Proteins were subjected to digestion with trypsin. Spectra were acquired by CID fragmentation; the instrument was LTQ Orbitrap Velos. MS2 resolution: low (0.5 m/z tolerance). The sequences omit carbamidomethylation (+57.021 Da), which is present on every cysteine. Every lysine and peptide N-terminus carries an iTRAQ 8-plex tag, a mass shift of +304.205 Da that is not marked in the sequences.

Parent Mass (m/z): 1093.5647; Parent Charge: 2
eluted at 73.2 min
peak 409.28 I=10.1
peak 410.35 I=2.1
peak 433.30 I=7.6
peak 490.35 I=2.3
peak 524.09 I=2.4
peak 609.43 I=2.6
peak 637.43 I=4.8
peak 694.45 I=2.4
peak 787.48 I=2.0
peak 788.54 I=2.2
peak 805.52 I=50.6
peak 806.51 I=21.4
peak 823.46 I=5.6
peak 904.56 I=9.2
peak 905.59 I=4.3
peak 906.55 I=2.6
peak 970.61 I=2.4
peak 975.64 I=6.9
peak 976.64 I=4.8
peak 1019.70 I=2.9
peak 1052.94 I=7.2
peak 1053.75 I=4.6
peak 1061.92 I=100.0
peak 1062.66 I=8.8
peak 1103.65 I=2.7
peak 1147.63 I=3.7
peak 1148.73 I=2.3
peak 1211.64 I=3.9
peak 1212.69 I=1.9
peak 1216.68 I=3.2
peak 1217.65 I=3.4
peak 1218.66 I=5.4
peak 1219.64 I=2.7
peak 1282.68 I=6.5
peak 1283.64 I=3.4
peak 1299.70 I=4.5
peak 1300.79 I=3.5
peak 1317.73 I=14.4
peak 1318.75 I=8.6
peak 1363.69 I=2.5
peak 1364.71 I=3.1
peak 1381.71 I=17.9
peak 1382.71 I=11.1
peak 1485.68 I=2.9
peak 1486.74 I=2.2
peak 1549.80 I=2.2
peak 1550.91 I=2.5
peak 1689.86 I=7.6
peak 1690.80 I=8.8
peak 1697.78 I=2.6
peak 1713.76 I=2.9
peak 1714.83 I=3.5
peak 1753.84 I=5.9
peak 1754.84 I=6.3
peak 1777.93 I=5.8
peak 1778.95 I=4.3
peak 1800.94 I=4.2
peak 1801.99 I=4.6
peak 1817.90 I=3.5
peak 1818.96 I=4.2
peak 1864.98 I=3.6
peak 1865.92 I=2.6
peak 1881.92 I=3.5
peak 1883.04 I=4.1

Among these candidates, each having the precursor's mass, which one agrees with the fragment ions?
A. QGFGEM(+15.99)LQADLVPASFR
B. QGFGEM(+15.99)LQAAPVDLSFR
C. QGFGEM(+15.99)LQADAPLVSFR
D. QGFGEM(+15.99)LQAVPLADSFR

Candidate D, QGFGEM(+15.99)LQAVPLADSFR. Count the b and y ions that match: 18 for A, 18 for B, 18 for C and 21 for D.

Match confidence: 99%
Matched peaks: y3 at 409.28, y3 isotope at 410.35, b1 at 433.30, b2 at 490.35, a3 at 609.43, b3 at 637.43, b4 at 694.45, y7-H2O at 787.48, y7 at 805.52, b5 at 823.46, y8 at 904.56, y8 isotope at 905.59, b6 at 970.61, y9 at 975.64, y9 isotope at 976.64, y10 at 1103.65, b8 at 1211.64, b8 isotope at 1212.69, y11 at 1216.68, b9 at 1282.68, b9 isotope at 1283.64, b10-NH3 at 1364.71, b10 at 1381.71, b10 isotope at 1382.71, y14 at 1549.80, y14 isotope at 1550.91, y16 at 1753.84, y16 isotope at 1754.84, b14 at 1777.93, b14 isotope at 1778.95, b15 at 1864.98, b15 isotope at 1865.92